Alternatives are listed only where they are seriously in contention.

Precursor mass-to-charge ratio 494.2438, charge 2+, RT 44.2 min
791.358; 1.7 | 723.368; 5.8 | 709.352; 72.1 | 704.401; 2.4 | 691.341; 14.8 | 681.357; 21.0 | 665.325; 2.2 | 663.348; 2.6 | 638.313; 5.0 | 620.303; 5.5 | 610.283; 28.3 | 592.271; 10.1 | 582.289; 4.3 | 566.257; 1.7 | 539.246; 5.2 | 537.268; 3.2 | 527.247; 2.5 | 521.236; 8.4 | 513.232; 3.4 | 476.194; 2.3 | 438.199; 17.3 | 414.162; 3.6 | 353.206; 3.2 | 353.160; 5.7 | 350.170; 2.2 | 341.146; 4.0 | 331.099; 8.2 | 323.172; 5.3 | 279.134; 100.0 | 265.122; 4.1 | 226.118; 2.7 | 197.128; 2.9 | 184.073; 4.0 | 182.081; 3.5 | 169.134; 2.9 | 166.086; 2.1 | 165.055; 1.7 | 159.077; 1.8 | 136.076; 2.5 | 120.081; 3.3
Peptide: VPPQDTAPY
Assignment confidence: very strong
Alternative assignments: none
Mods: none; Calculated monoisotopic mass: 986.4709 Da; Source protein: Zinc-alpha-2-glycoprotein (AZGP1, P25311); Residues: 270-278; Observed mass: 986.473 Da
Ion assignments: 182.081 y1, 279.134 y2, 350.170 y3, 791.358 y7, 197.128 b2, 537.268 b5, 638.313 b6, 709.352 b7, 620.303 b6-H2O, 691.341 b7-H2O, 169.134 a2, 681.357 a7, 226.118 int. PQ, 323.172 int. PPQ, 341.146 int. PQD, 438.199 int. PPQD, 513.232 int. PQDTA, 539.246 int. PPQDT, 610.283 int. PPQDTA, 136.076 Y immonium

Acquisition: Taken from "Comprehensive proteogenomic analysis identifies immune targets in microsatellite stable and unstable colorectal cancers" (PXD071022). In terms of species, the sample is from Homo sapiens. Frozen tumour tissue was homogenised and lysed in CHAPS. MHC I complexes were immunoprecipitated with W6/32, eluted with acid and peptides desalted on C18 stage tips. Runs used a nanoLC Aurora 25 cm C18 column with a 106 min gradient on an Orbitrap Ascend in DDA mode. Conditions of this sample: material: primary tumor tissue (sigmoid colon); clinical group: colon adenocarcinoma; extract: HLA class I peptides (W6/32 immunoprecipitation). No protease digestion was performed before the peptides were measured. Measured on Orbitrap Ascend.